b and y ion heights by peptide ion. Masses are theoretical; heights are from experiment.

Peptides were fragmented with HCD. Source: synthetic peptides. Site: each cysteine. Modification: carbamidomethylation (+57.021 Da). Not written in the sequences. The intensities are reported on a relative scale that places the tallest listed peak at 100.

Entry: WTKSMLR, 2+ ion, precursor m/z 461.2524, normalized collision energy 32
506.276 <100> = y4
634.370 <96> = y5
735.418 <91> = y6
175.119 <21> = y1
317.689 <12> = y5²⁺
419.243 <12> = y3
288.134 <9> = b2
368.213 <8> = y6²⁺
288.203 <4> = y2

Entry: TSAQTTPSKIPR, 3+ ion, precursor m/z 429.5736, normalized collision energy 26
549.817 <100> = y10²⁺
697.436 <54> = y6
593.333 <46> = y11²⁺
514.298 <31> = y9²⁺
349.221 <31> = y6²⁺
189.087 <27> = b2
450.269 <24> = y8²⁺
899.531 <20> = y8
272.172 <13> = y2
798.483 <10> = y7
175.119 <8> = y1
600.383 <6> = y5
385.256 <6> = y3
399.745 <3> = y7²⁺
388.183 <3> = b4
513.351 <3> = y4

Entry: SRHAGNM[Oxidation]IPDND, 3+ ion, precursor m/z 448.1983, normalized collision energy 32
385.672 <100> = b7²⁺
312.154 <73> = b6²⁺
623.301 <27> = b6
770.336 <18> = b7
134.045 <11> = y1
442.214 <6> = b8²⁺
452.236 <5> = b4
883.420 <5> = b8
381.199 <5> = b3
244.140 <3> = b2
248.088 <3> = y2
509.258 <3> = b5
460.167 <2> = y4
548.254 <2> = b10²⁺
255.133 <2> = b5²⁺

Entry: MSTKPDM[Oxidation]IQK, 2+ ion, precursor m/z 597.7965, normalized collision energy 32
747.371 <100> = y6
147.113 <27> = y1
532.276 <23> = y9²⁺
438.236 <14> = y7²⁺
976.513 <12> = y8
535.291 <12> = y4
219.080 <11> = b2
875.466 <11> = y7
488.760 <10> = y8²⁺
275.171 <10> = y2
1063.545 <9> = y9
920.422 <9> = b8
807.338 <8> = b7
660.302 <8> = b6
1048.480 <7> = b9
404.172 <6> = b7²⁺
388.255 <5> = y3
448.222 <4> = b4
650.318 <4> = y5
320.127 <3> = b3
460.714 <3> = b8²⁺
545.275 <3> = b5

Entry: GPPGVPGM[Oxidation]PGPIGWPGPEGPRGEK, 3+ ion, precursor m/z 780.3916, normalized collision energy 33
1023.522 <100> = y10
512.265 <83> = y10²⁺
408.224 <74> = b5
966.475 <35> = y19²⁺
926.469 <30> = y9
155.081 <28> = b2
309.156 <27> = b4
709.334 <19> = b8
1073.545 <18> = b12
815.920 <17> = y16²⁺
1130.566 <17> = b13
643.352 <17> = y6
863.408 <16> = b10
435.227 <16> = y8²⁺
1266.623 <16> = y12
869.448 <15> = y8
463.738 <14> = y9²⁺
147.113 <10> = y1
1316.646 <6> = b14
586.331 <5> = y5
690.357 <4> = y13²⁺
562.298 <4> = b7

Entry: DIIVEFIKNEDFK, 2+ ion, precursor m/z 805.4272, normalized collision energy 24
294.181 <100> = y2
1316.673 <67> = b11
342.202 <64> = b3
691.372 <63> = y11²⁺
1169.584 <53> = y9
1040.541 <47> = y8
634.830 <47> = y10²⁺
1268.652 <40> = y10
229.118 <38> = b2
780.389 <35> = y6
652.294 <30> = y5
441.271 <30> = b4
717.382 <25> = b6
893.473 <24> = y7
570.313 <24> = b5
830.466 <20> = b7
147.113 <18> = y1
747.914 <17> = y12²⁺
585.295 <13> = y9²⁺
409.208 <9> = y3
1201.646 <8> = b10
1381.736 <7> = y11
1463.742 <6> = b12
538.251 <3> = y4

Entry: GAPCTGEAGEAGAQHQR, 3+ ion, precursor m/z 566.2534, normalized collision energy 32
656.305 <100> = y13²⁺
696.354 <94> = y6
736.321 <80> = y14²⁺
175.119 <69> = y1
784.847 <63> = y15²⁺
384.199 <59> = y7²⁺
767.391 <57> = y7
568.295 <56> = y4
303.178 <54> = y2
440.236 <44> = y3
605.782 <42> = y12²⁺
512.750 <35> = y10²⁺
129.066 <31> = b2
477.231 <31> = y9²⁺
226.119 <26> = b3
953.455 <26> = y9
348.680 <25> = y6²⁺
320.170 <15> = y5²⁺
220.622 <15> = y3²⁺
639.332 <14> = y5
448.720 <12> = y8²⁺

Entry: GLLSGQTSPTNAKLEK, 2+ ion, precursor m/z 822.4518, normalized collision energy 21
680.857 <100> = y13²⁺
737.399 <77> = y14²⁺
900.515 <74> = y8
987.547 <64> = y9
1088.595 <62> = y10
637.341 <35> = y12²⁺
657.357 <29> = b7
556.309 <28> = b6
744.389 <26> = b8
1360.707 <26> = y13
389.239 <22> = y3
1273.675 <22> = y12
371.229 <19> = b4
749.399 <17> = b15²⁺
284.197 <17> = b3
276.155 <15> = y2
517.334 <12> = y4
147.113 <12> = y1
793.941 <10> = y15²⁺
1368.748 <10> = b14
1255.664 <6> = b13
608.830 <6> = y11²⁺
588.372 <5> = y5
428.250 <4> = b5
171.113 <3> = b2